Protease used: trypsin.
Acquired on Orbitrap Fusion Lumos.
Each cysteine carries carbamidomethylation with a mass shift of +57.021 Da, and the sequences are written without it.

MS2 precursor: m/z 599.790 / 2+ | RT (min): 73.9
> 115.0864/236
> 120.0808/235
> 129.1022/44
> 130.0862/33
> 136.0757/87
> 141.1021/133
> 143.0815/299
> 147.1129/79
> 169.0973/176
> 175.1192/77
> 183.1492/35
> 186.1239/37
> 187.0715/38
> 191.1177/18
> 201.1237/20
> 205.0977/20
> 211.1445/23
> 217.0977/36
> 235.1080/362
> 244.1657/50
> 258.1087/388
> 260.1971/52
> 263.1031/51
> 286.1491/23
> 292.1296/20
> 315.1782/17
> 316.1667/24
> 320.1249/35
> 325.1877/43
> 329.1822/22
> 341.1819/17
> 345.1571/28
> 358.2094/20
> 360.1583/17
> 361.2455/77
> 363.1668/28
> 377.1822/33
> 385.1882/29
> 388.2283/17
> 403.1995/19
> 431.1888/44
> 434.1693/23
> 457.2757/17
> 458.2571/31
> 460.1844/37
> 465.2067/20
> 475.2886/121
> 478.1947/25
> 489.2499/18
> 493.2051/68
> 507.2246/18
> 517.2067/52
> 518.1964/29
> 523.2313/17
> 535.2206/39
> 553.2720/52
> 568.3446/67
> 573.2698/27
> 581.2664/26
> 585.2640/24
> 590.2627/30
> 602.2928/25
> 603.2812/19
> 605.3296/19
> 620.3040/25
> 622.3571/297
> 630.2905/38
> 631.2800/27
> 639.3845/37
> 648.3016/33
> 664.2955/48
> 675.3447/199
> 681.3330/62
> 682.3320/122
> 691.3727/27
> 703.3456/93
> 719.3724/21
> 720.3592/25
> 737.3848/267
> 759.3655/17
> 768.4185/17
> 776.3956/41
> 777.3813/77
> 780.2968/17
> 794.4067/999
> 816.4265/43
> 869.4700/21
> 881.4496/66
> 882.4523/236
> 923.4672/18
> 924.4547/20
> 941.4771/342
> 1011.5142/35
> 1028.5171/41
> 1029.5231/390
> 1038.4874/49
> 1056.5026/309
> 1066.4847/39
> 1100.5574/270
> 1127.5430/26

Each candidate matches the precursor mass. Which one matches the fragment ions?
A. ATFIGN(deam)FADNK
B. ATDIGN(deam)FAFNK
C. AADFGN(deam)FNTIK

C
b and y ions matched: 2 for A, 2 for B and 12 for C.

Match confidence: near certain
Peak labels:
115.0864,a2+
120.0808,immonium F
129.1022,y1-H2O+
130.0862,y1-NH3+
143.0815,b2+
147.1129,y1+
187.0715,int(AD)
205.0977,int(FG)
235.1080,int(DF-CO)
258.1087,b3+
260.1971,y2+
263.1031,int(DF)
320.1249,int(DFG)
329.1822,int(NTI)
345.1571,int(FNT-H2O)
361.2455,y3+
363.1668,int(FNT)
434.1693,int(GN(deam)FN)
457.2757,y4-H2O+
458.2571,y4-NH3+
475.2886,y4+
478.1947,int(N(deam)FNT)
605.3296,y5-NH3+
622.3571,y5+
719.3724,y6-H2O+
720.3592,y6-NH3+
737.3848,y6+
776.3956,y7-H2O+
777.3813,y7-NH3+
794.4067,y7+
923.4672,y8-H2O+
924.4547,y8-NH3+
941.4771,y8+
1038.4874,y9-H2O+
1056.5026,y9+
1127.5430,y10+